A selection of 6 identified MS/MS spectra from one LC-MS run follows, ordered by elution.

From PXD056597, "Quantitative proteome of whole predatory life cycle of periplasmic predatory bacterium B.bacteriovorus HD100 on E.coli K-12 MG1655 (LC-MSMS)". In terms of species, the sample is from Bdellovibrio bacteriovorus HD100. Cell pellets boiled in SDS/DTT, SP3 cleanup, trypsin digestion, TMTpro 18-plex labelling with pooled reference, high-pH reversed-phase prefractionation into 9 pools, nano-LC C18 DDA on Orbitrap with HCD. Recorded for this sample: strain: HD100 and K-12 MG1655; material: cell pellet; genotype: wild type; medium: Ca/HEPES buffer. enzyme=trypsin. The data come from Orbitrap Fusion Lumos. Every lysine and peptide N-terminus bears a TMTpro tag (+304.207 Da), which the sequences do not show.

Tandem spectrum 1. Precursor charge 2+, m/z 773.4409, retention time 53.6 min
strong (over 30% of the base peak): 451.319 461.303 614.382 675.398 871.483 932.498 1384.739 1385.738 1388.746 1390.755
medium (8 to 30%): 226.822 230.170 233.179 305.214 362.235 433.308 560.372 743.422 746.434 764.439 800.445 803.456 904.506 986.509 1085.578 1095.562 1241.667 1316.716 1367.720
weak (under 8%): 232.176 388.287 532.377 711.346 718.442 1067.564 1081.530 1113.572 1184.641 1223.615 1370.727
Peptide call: GVVDAGEYK (99%)
Peak identities: 305.214 = intact tag, 362.235 = b1, 433.308 = a2, 451.319 = y1, 461.303 = b2, 532.377 = a3, 560.372 = b3, 614.382 = y2, 675.398 = b4, 718.442 = a5, 743.422 = y3, 746.434 = b5, 764.439 = precursor-H2O(2+), 800.445 = y4, 803.456 = b6, 871.483 = y5, 904.506 = a7, 932.498 = b7, 986.509 = y6, 1067.564 = y7-H2O, 1085.578 = y7, 1095.562 = b8, 1184.641 = y8

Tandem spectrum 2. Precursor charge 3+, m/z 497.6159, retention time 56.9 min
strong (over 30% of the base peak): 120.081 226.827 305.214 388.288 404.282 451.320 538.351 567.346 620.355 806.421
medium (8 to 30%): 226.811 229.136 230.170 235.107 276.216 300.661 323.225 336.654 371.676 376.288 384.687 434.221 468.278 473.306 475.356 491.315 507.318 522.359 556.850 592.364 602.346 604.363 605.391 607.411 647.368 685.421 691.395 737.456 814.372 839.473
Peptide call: VSEADFSK (99%)
Peak identities: 120.081 = Imm-F, 235.107 = internal FS, 305.214 = intact tag, 376.288 = a1, 404.282 = b1, 451.320 = y1, 473.306 = b2-H2O, 491.315 = b2, 538.351 = y2, 592.364 = a3, 602.346 = b3-H2O, 620.355 = b3, 685.421 = y3, 691.395 = b4, 806.421 = b5

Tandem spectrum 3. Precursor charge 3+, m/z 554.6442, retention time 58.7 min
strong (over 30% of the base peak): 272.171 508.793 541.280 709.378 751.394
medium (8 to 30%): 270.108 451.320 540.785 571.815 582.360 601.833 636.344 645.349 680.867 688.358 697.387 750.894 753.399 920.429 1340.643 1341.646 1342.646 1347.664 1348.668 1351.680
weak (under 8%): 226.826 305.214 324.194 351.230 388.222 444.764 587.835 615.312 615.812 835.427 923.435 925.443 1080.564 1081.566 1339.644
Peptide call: DREFIDMK (90%)
Peak identities: 305.214 = intact tag, 451.320 = y1, 540.785 = b6(2+), 582.360 = y2, 688.358 = b3-NH3, 697.387 = y3, 835.427 = b4-NH3, 1080.564 = b6, 1081.566 = b6 isotope

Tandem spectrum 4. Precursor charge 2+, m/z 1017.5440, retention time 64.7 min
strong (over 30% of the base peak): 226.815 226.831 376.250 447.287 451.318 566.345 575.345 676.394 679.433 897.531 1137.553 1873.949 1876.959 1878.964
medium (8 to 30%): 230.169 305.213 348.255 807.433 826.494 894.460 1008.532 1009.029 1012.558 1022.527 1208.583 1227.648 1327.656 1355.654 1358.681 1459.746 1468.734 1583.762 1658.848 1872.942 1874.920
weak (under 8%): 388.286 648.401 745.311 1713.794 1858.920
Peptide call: AAQTMSQDAFIDK (99%)
Peak identities: 305.213 = intact tag, 348.255 = a1, 376.250 = b1, 447.287 = b2, 451.318 = y1, 566.345 = y2, 575.345 = b3, 648.401 = a4, 676.394 = b4, 679.433 = y3, 807.433 = b5, 826.494 = y4, 894.460 = b6, 897.531 = y5, 1008.532 = precursor-H2O(2+), 1009.029 = precursor-NH3(2+), 1012.558 = y6, 1022.527 = b7, 1137.553 = b8, 1208.583 = b9, 1227.648 = y8, 1327.656 = a10, 1355.654 = b10, 1358.681 = y9, 1459.746 = y10, 1468.734 = b11, 1583.762 = b12, 1658.848 = y12

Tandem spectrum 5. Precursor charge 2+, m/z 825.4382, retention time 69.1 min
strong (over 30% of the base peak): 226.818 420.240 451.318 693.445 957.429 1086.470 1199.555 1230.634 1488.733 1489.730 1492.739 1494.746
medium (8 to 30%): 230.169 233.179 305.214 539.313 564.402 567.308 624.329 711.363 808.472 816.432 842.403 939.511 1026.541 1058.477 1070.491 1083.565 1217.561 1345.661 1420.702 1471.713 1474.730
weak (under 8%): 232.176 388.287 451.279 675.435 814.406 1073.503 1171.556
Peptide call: DFGSMDELK (99%)
Peak identities: 305.214 = intact tag, 420.240 = b1, 451.318 = y1, 539.313 = a2, 564.402 = y2, 567.308 = b2, 624.329 = b3, 675.435 = y3-H2O, 693.445 = y3, 711.363 = b4, 808.472 = y4, 814.406 = a5, 816.432 = precursor-H2O(2+), 842.403 = b5, 939.511 = y5, 957.429 = b6, 1026.541 = y6, 1058.477 = a7, 1083.565 = y7, 1086.470 = b7, 1171.556 = a8, 1199.555 = b8, 1230.634 = y8

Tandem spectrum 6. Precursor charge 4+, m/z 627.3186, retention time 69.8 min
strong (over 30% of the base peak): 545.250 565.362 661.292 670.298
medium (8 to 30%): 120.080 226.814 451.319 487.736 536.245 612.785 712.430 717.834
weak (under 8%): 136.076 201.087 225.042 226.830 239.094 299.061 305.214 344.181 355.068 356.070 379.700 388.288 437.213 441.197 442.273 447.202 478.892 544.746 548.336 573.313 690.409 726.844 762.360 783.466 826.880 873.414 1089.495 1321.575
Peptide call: HMNADTDYSIAEAAFNK (99%)
Peak identities: 120.080 = Imm-F, 136.076 = Imm-Y, 201.087 = internal AE, 305.214 = intact tag, 344.181 = b3(2+), 379.700 = b4(2+), 437.213 = b5(2+), 442.273 = b1, 451.319 = y1, 487.736 = b6(2+), 536.245 = b7-H2O(2+), 545.250 = b7(2+), 548.336 = y2-NH3, 565.362 = y2, 573.313 = b2, 661.292 = b9-H2O(2+), 670.298 = b9(2+), 712.430 = y3, 717.834 = b10-H2O(2+), 726.844 = b10(2+), 762.360 = b11(2+), 783.466 = y4, 826.880 = b12(2+), 873.414 = b5, 1089.495 = b7, 1321.575 = b9-H2O